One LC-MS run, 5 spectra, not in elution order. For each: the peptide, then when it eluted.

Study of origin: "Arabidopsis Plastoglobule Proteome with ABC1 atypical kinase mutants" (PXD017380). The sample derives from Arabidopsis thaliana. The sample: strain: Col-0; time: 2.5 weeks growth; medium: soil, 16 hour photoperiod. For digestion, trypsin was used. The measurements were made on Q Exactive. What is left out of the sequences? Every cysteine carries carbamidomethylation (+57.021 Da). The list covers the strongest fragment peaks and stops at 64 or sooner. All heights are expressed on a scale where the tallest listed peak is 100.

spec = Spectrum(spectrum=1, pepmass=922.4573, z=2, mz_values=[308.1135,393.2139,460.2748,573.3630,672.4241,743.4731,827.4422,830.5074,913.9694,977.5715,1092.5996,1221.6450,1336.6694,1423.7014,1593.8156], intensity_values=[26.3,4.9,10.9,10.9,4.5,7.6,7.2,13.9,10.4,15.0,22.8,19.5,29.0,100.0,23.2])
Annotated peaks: 460.27 -> y4+; 573.36 -> y5+; 672.42 -> y6+; 743.47 -> y7+; 830.51 -> y8+; 977.57 -> y9+; 1092.60 -> y10+; 1221.65 -> y11+; 1336.67 -> y12+; 1423.70 -> y13+; 1593.82 -> y15+
Top hit: SYGLSDEDFSAVIEALK
Estimated probability: 99%
tR = 46.1 min

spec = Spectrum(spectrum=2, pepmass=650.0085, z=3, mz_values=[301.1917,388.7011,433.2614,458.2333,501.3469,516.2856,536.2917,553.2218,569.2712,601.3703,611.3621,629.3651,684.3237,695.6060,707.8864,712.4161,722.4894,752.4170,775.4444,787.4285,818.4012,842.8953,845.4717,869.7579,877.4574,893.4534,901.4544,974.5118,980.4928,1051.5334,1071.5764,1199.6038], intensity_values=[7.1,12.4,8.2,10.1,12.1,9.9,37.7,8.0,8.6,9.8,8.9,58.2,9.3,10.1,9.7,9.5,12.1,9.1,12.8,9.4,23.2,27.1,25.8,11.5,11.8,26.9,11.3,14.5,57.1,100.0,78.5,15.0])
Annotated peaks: 388.70 -> b7++; 501.35 -> y4+; 516.29 -> b5+; 536.29 -> y9++; 601.37 -> a6+; 611.36 -> b6-H2O+; 629.37 -> b6+; 684.32 -> internal PENTEL; 845.47 -> y7+; 877.46 -> b8+; 901.45 -> b16++; 974.51 -> b9+; 1071.58 -> y9+; 1199.60 -> b11-H2O+
Top hit: KVNSSIM[Oxidation]TPENTELIQK
Estimated probability: 99%
tR = 27.9 min

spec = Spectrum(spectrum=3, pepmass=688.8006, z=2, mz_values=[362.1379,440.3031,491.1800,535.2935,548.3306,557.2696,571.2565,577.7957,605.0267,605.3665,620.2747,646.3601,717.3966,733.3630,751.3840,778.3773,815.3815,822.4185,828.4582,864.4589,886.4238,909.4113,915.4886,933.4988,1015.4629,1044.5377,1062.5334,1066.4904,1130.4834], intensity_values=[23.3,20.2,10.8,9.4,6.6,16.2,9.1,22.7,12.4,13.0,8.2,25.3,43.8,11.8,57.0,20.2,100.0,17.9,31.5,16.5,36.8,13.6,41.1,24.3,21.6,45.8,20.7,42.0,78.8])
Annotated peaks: 362.14 -> b3+; 491.18 -> b4+; 571.26 -> y4+; 751.38 -> y6-CH4SO+; 815.38 -> y6+; 822.42 -> y7-CH4SO+; 886.42 -> y7+; 1015.46 -> y8+; 1066.49 -> y9-CH4SO+; 1130.48 -> y9+
Top hit: M[Oxidation]VDEAPFNM[Oxidation]YK
Estimated probability: 99%
tR = 30.3 min

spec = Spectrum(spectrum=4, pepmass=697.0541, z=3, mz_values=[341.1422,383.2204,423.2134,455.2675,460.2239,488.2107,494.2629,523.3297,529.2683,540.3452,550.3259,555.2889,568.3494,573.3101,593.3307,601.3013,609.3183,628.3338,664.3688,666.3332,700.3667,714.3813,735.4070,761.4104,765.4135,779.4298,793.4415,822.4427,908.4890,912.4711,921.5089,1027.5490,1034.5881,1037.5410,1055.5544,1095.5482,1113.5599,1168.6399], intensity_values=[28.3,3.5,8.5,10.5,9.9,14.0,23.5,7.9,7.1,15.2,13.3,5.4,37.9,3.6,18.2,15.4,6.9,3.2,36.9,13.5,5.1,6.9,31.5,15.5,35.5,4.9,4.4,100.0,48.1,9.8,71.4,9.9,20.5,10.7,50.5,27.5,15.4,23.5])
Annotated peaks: 494.26 -> y4+; 568.35 -> b6+; 593.33 -> y5+; 601.30 -> internal PQDFL; 664.37 -> y6+; 700.37 -> internal PQDFLV; 735.41 -> y7+; 761.41 -> y14++; 822.44 -> y8+; 908.49 -> b9+; 921.51 -> y9+; 1034.59 -> y10+; 1037.54 -> b10-H2O+; 1055.55 -> b10+; 1168.64 -> b11+
Top hit: LIGQGVPQDFLVSAAVAEFK
Estimated probability: 99%
tR = 45.9 min

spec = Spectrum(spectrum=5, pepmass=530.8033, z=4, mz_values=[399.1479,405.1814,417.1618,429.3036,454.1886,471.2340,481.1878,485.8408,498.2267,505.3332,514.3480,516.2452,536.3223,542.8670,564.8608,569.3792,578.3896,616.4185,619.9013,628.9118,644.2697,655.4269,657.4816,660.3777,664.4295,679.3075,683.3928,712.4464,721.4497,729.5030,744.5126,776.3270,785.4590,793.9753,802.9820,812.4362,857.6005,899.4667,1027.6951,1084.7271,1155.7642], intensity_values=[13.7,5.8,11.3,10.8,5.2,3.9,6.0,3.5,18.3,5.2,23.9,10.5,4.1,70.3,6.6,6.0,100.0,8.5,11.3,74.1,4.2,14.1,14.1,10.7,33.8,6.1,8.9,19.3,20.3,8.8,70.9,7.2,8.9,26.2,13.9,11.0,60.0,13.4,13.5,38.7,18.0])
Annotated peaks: 429.30 -> y7++; 485.84 -> y8++; 516.25 -> b5+; 542.87 -> y10++; 569.38 -> y11-H2O++; 578.39 -> y11++; 619.90 -> y12-H2O++; 628.91 -> y12++; 655.43 -> y13-H2O++; 657.48 -> y5+; 664.43 -> y13++; 679.31 -> b6+; 712.45 -> y14-H2O++; 721.45 -> y14++; 744.51 -> y6+; 776.33 -> b7-NH3+; 793.98 -> y15-H2O++; 802.98 -> y15++; 857.60 -> y7+; 1027.70 -> y9+; 1084.73 -> y10+; 1155.76 -> y11+
Top hit: SNNTVYNATAGGIISKILRK
Estimated probability: 99%
tR = 37.0 min